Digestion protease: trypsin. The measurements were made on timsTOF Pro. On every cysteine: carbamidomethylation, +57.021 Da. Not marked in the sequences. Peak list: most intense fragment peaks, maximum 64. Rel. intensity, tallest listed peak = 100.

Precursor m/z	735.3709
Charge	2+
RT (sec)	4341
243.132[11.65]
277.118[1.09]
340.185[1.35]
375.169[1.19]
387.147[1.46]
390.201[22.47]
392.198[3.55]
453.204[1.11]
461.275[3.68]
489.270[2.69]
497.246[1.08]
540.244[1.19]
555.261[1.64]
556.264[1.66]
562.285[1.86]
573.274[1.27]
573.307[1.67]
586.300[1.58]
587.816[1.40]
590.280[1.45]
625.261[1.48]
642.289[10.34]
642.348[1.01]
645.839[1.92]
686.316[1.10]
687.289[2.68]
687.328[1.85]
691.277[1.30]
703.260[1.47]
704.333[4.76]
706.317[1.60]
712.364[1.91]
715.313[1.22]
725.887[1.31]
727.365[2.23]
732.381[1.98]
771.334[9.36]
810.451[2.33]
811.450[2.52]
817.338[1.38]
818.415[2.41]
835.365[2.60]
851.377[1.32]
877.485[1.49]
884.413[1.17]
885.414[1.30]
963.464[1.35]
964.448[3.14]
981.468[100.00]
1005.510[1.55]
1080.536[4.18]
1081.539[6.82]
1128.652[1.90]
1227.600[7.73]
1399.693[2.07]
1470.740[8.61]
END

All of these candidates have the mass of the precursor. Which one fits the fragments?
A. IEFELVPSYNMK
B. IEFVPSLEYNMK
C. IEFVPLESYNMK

Candidate C, IEFVPLESYNMK. Matched b and y ions per candidate: 7 for A, 9 for B and 11 for C.

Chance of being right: 99%
Ion assignments:
392.20: y3
555.26: y4
642.29: y5
771.33: y6
884.41: y7
981.47: y8
1080.54: y9
1227.60: y10
243.13: b2
390.20: b3
489.27: b4
375.17: y3-NH3
625.26: y5-NH3
963.46: y8-H2O
964.45: y8-NH3
810.45: b7-H2O
461.28: a4
277.12: int(EF)
340.19: int(PLE)
590.28: int(PLESY)
885.41: y7+i